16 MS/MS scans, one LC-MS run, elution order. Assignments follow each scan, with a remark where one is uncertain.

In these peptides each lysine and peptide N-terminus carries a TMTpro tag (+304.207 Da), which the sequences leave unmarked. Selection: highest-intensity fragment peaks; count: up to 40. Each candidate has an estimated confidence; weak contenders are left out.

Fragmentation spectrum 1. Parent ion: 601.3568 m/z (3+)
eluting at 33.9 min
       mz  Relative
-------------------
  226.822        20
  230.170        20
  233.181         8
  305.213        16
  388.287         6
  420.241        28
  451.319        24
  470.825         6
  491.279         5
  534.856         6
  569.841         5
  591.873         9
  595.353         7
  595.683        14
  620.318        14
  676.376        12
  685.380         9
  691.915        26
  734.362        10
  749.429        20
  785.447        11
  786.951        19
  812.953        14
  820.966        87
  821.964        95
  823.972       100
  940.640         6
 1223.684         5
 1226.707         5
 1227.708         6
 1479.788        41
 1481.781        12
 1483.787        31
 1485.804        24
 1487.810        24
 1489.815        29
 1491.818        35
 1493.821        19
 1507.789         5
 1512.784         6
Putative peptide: DAENQGKK
Confidence in the match: 99%
Other possibilities: nothing close
PTMs: only the fixed ones
Mass error: -1.6 ppm
Bond coverage: 6 of 7
Peak labels: 305.213 (intact tag) | 420.241 (b1) | 451.319 (y1) | 470.825 (y3++) | 491.279 (b2) | 534.856 (y4++) | 591.873 (y5++) | 595.353 (parent-H2O+++) | 595.683 (parent-NH3+++) | 620.318 (b3) | 676.376 (b7++) | 691.915 (y7++) | 734.362 (b4) | 940.640 (y3)

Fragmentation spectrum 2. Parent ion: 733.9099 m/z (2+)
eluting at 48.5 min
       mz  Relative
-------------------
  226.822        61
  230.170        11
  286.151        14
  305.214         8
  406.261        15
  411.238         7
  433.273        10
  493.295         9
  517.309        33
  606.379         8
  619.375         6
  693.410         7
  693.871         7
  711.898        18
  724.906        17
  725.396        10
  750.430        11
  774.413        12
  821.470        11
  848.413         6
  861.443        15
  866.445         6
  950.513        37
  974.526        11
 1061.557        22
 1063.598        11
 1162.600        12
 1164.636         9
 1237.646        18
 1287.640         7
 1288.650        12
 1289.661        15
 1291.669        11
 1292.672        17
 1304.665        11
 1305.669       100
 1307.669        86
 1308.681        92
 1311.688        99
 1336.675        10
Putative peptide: TSLSGAELTQR
Confidence in the match: 99%
Other possibilities: nothing close
PTMs: only the fixed ones
Mass error: -0.6 ppm
Bond coverage: 9 of 10
Peak labels: 286.151 (y2-NH3) | 305.214 (intact tag) | 406.261 (b1) | 493.295 (b2) | 517.309 (y4) | 606.379 (b3) | 693.410 (b4) | 724.906 (parent-H2O++) | 725.396 (parent-NH3++) | 750.430 (b5) | 774.413 (y7) | 821.470 (b6) | 861.443 (y8) | 950.513 (b7) | 974.526 (y9) | 1061.557 (y10) | 1063.598 (b8) | 1164.636 (b9)

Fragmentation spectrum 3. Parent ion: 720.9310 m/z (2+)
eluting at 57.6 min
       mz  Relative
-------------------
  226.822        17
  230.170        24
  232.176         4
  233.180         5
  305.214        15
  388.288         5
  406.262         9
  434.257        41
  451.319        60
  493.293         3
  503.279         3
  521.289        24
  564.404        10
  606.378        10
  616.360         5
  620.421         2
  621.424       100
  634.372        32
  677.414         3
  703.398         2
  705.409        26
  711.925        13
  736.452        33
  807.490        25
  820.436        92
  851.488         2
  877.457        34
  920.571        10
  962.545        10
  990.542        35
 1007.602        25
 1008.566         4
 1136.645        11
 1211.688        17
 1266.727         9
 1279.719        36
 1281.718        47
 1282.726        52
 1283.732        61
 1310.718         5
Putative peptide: ESLADGIK
Confidence in the match: 99%
Other possibilities: nothing close
PTMs: only the fixed ones
Mass error: -0.4 ppm
Bond coverage: 7 of 7
Peak labels: 305.214 (intact tag) | 406.262 (a1) | 434.257 (b1) | 451.319 (y1) | 493.293 (a2) | 503.279 (b2-H2O) | 521.289 (b2) | 564.404 (y2) | 606.378 (a3) | 616.360 (b3-H2O) | 621.424 (y3) | 634.372 (b3) | 677.414 (a4) | 705.409 (b4) | 711.925 (parent-H2O++) | 736.452 (y4) | 807.490 (y5) | 820.436 (b5) | 877.457 (b6) | 920.571 (y6) | 962.545 (a7) | 990.542 (b7) | 1007.602 (y7)

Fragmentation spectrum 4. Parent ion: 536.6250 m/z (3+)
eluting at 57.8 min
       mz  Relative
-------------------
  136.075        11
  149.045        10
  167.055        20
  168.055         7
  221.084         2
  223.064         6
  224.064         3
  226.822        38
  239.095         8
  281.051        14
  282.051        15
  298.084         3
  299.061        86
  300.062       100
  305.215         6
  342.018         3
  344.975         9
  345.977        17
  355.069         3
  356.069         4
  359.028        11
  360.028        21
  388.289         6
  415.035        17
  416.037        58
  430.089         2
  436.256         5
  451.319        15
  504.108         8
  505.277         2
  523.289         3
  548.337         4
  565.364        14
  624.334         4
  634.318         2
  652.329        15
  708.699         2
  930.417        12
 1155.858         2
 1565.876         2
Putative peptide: MSEYDLNK
Confidence in the match: 90%
Other possibilities: nothing close
PTMs: only the fixed ones
Mass error: +0.6 ppm
Bond coverage: 6 of 7
Peak labels: 136.075 (imm Y) | 305.215 (intact tag) | 436.256 (b1) | 451.319 (y1) | 505.277 (b2-H2O) | 523.289 (b2) | 548.337 (y2-NH3) | 565.364 (y2) | 624.334 (a3) | 634.318 (b3-H2O) | 652.329 (b3) | 930.417 (b5)

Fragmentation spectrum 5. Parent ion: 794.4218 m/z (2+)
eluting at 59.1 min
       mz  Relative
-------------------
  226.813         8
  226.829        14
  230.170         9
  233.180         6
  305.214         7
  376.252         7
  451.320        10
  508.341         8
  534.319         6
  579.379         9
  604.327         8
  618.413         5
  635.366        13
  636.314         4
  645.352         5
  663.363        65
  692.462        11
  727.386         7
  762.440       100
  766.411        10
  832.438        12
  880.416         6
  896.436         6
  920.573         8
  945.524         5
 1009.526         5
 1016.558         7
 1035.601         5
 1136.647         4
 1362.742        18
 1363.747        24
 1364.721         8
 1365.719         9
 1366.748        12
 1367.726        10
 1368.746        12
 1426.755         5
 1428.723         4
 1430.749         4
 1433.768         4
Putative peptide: SIIYEEM[Oxidation]LNR
Confidence in the match: 60%
Other possibilities: something unlisted (40%)
Peak labels: 305.214 (intact tag) | 618.413 (b3)
Likely interfering peptide: M[Oxidation]TDLDLAGK, charge 2, m/z 794.45; its peaks: 451.320 (y1) | 508.341 (y2) | 579.379 (y3) | 692.462 (y4) | 896.436 (b5) | 920.573 (y6) | 1009.526 (b6) | 1035.601 (y7) | 1136.647 (y8)

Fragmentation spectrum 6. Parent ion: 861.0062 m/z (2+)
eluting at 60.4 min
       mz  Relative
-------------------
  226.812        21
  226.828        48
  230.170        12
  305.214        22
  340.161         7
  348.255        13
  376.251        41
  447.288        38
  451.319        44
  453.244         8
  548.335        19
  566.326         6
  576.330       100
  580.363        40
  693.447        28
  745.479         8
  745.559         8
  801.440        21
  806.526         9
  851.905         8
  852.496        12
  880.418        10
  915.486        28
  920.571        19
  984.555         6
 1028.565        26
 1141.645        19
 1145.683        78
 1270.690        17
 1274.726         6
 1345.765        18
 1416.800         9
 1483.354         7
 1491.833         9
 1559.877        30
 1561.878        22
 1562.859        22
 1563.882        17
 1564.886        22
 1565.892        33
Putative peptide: AAEPQNLIEK
Confidence in the match: 99%
Other possibilities: nothing close
PTMs: only the fixed ones
Mass error: -2.2 ppm
Bond coverage: 8 of 9
Peak labels: 305.214 (intact tag) | 340.161 (int. PQN) | 348.255 (a1) | 376.251 (b1) | 447.288 (b2) | 451.319 (y1) | 453.244 (int. PQNL) | 548.335 (a3) | 566.326 (int. PQNLI) | 576.330 (b3) | 580.363 (y2) | 693.447 (y3) | 801.440 (b5) | 806.526 (y4) | 852.496 (parent-NH3++) | 915.486 (b6) | 920.571 (y5) | 1028.565 (b7) | 1141.645 (b8) | 1145.683 (y7) | 1270.690 (b9) | 1274.726 (y8) | 1345.765 (y9)

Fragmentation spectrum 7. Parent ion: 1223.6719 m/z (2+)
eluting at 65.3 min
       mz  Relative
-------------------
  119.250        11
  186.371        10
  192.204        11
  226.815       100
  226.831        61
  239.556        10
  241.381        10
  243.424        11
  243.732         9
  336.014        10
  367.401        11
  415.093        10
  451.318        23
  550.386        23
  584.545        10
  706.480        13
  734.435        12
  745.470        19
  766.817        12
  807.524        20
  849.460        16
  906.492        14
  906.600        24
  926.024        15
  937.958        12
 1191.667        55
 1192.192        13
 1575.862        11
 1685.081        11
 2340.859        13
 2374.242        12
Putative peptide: SQTLDTM[Oxidation]AEGSVVTGVVK
Confidence in the match: 90%
Other possibilities: nothing close
PTMs: oxidation on M7
Mass error: +0.4 ppm
Bond coverage: 7 of 17
Peak labels: 451.318 (y1) | 550.386 (y2) | 706.480 (y4) | 734.435 (b4) | 807.524 (y5) | 849.460 (b5) | 906.600 (y6) | 1191.667 (parent-CH4SO++)

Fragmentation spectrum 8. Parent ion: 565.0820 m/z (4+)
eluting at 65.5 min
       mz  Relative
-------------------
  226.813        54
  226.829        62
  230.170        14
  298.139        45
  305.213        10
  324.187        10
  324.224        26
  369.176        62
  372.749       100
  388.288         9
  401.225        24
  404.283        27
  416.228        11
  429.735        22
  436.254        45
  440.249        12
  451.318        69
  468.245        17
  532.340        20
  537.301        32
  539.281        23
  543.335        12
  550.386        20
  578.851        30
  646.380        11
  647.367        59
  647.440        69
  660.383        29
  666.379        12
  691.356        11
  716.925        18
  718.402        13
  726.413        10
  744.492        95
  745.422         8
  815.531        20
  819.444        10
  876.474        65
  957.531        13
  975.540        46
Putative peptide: VQDATGVPAEAVAPPVK
Confidence in the match: 99%
Other possibilities: nothing close
PTMs: only the fixed ones
Mass error: +0.6 ppm
Bond coverage: 12 of 16
Peak labels: 298.139 (int. PAE) | 305.213 (intact tag) | 324.224 (y3++) | 369.176 (int. PAEA) | 372.749 (y4++) | 404.283 (b1) | 451.318 (y1) | 468.245 (int. PAEAV) | 532.340 (b2) | 539.281 (int. PAEAVA) | 550.386 (y2) | 647.367 (b3) | 647.440 (y3) | 718.402 (b4) | 744.492 (y4) | 815.531 (y5) | 819.444 (b5) | 876.474 (b6) | 957.531 (b7-H2O) | 975.540 (b7)

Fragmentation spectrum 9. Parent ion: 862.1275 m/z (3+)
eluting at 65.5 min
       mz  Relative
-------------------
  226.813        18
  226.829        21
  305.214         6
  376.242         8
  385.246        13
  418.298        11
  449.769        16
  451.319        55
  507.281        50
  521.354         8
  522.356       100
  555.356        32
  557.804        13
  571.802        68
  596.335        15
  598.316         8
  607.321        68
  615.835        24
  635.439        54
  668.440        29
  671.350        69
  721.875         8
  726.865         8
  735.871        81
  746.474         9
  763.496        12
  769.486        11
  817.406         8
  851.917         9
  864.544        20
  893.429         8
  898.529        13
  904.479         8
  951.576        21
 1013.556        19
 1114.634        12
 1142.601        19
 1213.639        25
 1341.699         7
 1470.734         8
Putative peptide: LHITEDEAQEYSTQLAK
Confidence in the match: 99%
Other possibilities: nothing close
PTMs: only the fixed ones
Mass error: -2.7 ppm
Bond coverage: 16 of 16
Peak labels: 305.214 (intact tag) | 376.242 (b4-H2O++) | 385.246 (b4++) | 418.298 (b1) | 449.769 (b5++) | 451.319 (y1) | 507.281 (b6++) | 522.356 (y2) | 555.356 (b2) | 571.802 (b7++) | 598.316 (b8-H2O++) | 607.321 (b8++) | 635.439 (y3) | 668.440 (b3) | 671.350 (b9++) | 726.865 (b10-H2O++) | 735.871 (b10++) | 746.474 (y4-NH3) | 763.496 (y4) | 769.486 (b4) | 817.406 (b11++) | 851.917 (b12-H2O++) | 864.544 (y5) | 898.529 (b5) | 951.576 (y6) | 1013.556 (b6) | 1114.634 (y7) | 1142.601 (b7) | 1213.639 (b8) | 1341.699 (b9) | 1470.734 (b10)

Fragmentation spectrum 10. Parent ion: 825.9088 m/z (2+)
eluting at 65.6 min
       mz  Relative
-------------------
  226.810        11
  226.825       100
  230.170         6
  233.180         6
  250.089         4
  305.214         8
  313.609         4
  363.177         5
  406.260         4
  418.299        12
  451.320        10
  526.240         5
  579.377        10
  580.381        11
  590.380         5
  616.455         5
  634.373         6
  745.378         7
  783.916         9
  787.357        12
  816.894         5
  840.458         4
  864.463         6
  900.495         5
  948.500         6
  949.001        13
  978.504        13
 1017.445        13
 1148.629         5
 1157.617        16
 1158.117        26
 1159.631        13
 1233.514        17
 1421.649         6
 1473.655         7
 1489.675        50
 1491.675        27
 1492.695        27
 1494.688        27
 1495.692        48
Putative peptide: LSETENFYMGR
Confidence in the match: 99%
Other possibilities: nothing close
PTMs: only the fixed ones
Mass error: -0.8 ppm
Bond coverage: 6 of 10
Peak labels: 305.214 (intact tag) | 363.177 (y3) | 418.299 (b1) | 526.240 (y4) | 634.373 (b3) | 787.357 (y6) | 816.894 (parent-H2O++) | 864.463 (b5) | 978.504 (b6) | 1017.445 (y8) | 1233.514 (y10)

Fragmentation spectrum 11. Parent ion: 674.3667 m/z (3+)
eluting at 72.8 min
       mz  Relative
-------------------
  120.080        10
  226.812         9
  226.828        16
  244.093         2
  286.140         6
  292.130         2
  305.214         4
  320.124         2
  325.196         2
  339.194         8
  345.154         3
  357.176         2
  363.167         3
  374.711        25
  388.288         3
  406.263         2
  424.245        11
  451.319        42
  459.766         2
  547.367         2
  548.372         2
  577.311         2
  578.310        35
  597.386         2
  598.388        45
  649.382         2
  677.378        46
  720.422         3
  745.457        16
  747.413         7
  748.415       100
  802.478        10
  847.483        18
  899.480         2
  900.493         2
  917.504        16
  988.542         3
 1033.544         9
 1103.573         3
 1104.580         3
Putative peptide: TGDVAVADADGFFK
Confidence in the match: 99%
Other possibilities: nothing close
PTMs: only the fixed ones
Mass error: +1.0 ppm
Bond coverage: 12 of 13
Peak labels: 120.080 (imm F) | 244.093 (int. ADG) | 286.140 (int. DVA) | 305.214 (intact tag) | 320.124 (int. DGF) | 357.176 (int. AVAD) | 406.263 (b1) | 451.319 (y1) | 578.310 (b3) | 598.388 (y2) | 649.382 (a4) | 677.378 (b4) | 720.422 (a5) | 745.457 (y3) | 748.415 (b5) | 802.478 (y4) | 847.483 (b6) | 917.504 (y5) | 988.542 (y6) | 1033.544 (b8) | 1103.573 (y7) | 1104.580 (b9)

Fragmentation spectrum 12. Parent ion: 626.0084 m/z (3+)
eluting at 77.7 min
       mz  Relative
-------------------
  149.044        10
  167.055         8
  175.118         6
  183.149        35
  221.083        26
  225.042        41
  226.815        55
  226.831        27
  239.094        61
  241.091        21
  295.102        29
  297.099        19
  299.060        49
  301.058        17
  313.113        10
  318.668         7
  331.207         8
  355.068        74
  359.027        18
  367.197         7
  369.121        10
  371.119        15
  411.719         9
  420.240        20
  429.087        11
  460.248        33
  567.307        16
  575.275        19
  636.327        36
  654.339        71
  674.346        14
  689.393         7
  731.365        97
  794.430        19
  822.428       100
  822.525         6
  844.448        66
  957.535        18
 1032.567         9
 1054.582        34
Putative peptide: DFSPAPIIGVDEVGR
Confidence in the match: 99%
Other possibilities: nothing close
PTMs: only the fixed ones
Mass error: -1.5 ppm
Bond coverage: 12 of 14
Peak labels: 175.118 (y1) | 331.207 (y3) | 420.240 (b1) | 460.248 (y4) | 567.307 (b2) | 575.275 (y5) | 636.327 (b3-H2O) | 654.339 (b3) | 674.346 (y6) | 731.365 (y7) | 794.430 (a5) | 822.428 (b5) | 844.448 (y8) | 957.535 (y9) | 1032.567 (b7) | 1054.582 (y10)

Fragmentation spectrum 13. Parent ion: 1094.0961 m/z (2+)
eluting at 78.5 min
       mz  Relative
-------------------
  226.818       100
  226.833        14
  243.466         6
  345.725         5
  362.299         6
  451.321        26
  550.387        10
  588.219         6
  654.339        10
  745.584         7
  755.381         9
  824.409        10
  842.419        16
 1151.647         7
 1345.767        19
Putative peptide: YADTSPPPEIFDVK
Confidence in the match: 90%
Other possibilities: nothing close
PTMs: only the fixed ones
Mass error: +0.9 ppm
Bond coverage: 6 of 13
Peak labels: 451.321 (y1) | 550.387 (y2) | 654.339 (b3) | 755.381 (b4) | 824.409 (b5-H2O) | 842.419 (b5) | 1151.647 (y7) | 1345.767 (y9)

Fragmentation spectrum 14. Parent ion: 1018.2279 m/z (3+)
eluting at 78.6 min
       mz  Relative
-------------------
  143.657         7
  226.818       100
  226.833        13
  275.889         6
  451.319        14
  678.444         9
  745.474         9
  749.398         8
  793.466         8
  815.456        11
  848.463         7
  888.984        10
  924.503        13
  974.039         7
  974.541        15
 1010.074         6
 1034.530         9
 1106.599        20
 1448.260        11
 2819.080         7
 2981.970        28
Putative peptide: ESLDVADKYFAVSPEDVQK
Confidence in the match: 99%
Other possibilities: nothing close
PTMs: only the fixed ones
Mass error: +1.1 ppm
Bond coverage: 10 of 18
Peak labels: 451.319 (y1) | 678.444 (y3) | 749.398 (b4) | 793.466 (y4) | 815.456 (b9++) | 848.463 (b5) | 888.984 (b10++) | 924.503 (b11++) | 974.039 (b12++) | 974.541 (b12++ iso1) | 1010.074 (y12++) | 1034.530 (b7) | 1106.599 (y7)

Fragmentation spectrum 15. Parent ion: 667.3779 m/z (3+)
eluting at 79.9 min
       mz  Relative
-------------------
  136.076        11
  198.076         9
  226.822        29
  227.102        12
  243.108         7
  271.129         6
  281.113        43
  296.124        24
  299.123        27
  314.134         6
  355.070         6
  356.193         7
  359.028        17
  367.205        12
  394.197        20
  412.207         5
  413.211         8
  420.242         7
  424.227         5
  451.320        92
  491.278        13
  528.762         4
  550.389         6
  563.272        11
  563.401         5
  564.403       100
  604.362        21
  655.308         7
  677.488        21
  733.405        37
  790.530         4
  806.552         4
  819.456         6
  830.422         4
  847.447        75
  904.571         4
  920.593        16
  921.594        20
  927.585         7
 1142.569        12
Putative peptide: DALENPESYILK
Confidence in the match: 99%
Other possibilities: nothing close
PTMs: only the fixed ones
Mass error: -0.2 ppm
Bond coverage: 9 of 11
Peak labels: 136.076 (imm Y) | 227.102 (int. PE) | 296.124 (int. PES-H2O) | 314.134 (int. PES) | 420.242 (b1) | 451.320 (y1) | 491.278 (b2) | 564.403 (y2) | 604.362 (b3) | 677.488 (y3) | 733.405 (b4) | 819.456 (a5) | 830.422 (b5-NH3) | 847.447 (b5) | 927.585 (y5) | 1142.569 (b8-H2O)

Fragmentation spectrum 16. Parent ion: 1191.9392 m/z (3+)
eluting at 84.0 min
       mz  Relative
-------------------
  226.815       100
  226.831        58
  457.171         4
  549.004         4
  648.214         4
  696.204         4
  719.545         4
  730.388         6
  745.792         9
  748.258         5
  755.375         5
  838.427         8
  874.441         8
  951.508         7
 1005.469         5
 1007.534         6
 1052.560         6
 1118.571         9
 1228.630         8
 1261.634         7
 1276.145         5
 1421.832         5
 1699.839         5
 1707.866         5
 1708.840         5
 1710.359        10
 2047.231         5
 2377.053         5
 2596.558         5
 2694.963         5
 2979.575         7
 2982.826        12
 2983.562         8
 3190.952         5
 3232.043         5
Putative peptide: QFEEITPGMEKDDVLDLMGSPTQTQR
Confidence in the match: 90%
Other possibilities: nothing close
PTMs: only the fixed ones
Mass error: -0.8 ppm
Bond coverage: 8 of 25
Peak labels: 730.388 (y6) | 838.427 (b4) | 874.441 (y8) | 951.508 (b5) | 1005.469 (y9) | 1007.534 (b12++) | 1052.560 (b6) | 1118.571 (y10) | 1228.630 (b16++) | 1261.634 (y20++) | 1276.145 (b17-H2O++)

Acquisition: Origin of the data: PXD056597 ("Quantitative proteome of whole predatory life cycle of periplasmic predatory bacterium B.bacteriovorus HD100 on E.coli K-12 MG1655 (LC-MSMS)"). The sample under study is from Bdellovibrio bacteriovorus HD100. Sample details: strain: HD100 and K-12 MG1655; material: cell pellet; genotype: wild type; medium: Ca/HEPES buffer. Digestion: trypsin. Instrument = Orbitrap Fusion Lumos.